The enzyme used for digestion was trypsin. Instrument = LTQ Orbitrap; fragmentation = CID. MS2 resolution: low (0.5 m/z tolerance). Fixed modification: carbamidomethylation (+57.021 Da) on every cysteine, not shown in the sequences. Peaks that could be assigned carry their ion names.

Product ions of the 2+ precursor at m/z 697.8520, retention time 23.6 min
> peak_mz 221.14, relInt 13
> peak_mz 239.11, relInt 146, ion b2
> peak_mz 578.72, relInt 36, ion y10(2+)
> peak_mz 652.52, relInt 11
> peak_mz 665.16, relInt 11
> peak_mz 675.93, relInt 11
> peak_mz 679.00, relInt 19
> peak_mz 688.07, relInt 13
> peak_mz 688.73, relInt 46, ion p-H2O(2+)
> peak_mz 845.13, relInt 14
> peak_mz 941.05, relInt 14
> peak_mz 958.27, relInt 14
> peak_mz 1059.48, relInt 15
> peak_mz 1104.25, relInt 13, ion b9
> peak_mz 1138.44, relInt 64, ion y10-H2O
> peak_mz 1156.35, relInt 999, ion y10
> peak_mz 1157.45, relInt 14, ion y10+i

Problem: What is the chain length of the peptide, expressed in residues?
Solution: 12 residues.

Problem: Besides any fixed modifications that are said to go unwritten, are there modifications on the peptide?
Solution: Nope.

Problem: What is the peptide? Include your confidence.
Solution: THPTLEYVYSGK
Confidence: confident